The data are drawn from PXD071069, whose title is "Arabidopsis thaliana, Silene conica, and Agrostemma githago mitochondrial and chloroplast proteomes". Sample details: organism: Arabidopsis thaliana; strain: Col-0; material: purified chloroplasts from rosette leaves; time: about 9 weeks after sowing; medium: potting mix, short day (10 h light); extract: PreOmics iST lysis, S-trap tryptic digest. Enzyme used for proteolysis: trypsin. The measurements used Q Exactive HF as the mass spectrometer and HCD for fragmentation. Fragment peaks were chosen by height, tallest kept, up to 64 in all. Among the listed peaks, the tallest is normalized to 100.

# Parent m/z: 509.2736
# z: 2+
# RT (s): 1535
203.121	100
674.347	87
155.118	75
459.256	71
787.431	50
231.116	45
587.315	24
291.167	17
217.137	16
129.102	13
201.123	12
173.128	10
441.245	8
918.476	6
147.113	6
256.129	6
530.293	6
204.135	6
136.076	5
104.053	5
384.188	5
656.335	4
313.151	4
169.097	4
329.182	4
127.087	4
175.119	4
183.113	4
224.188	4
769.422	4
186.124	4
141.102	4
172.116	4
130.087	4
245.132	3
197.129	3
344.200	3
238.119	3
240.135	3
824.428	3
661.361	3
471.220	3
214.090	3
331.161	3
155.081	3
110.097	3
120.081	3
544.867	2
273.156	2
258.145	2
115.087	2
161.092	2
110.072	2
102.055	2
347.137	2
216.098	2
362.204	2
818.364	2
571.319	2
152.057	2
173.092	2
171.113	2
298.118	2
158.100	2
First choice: VMISGAPASGK
How sure: almost certain, 99%
Formula: C43H76N12O14S
Calculated mass: 1016.5325 Da
Intensity explained: 78%
Bond coverage: 10 of 10
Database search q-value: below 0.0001
Neutral mass: 1016.533 Da
Annotated peaks:
m/z 147.113: y1
m/z 204.135: y2
m/z 291.167: y3
m/z 362.204: y4
m/z 459.256: y5
m/z 530.293: y6
m/z 587.315: y7
m/z 674.347: y8
m/z 787.431: y9
m/z 918.476: y10
m/z 231.116: b2
m/z 344.200: b3
m/z 129.102: y1-H2O
m/z 130.087: y1-NH3
m/z 186.124: y2-H2O
m/z 273.156: y3-H2O
m/z 441.245: y5-H2O
m/z 769.422: y9-H2O
m/z 203.121: a2
m/z 141.102: int. AP-CO
m/z 169.097: int. AP
m/z 173.128: int. IS-CO
m/z 183.113: int. IS-H2O
m/z 201.123: int. IS
m/z 216.098: int. SGA
m/z 217.137: int. MI-CO
m/z 238.119: int. PAS-H2O
m/z 240.135: int. APA
m/z 245.132: int. MI
m/z 256.129: int. PAS
m/z 258.145: int. ISG
m/z 313.151: int. SGAP
m/z 329.182: int. ISGA
m/z 104.053: Imm-M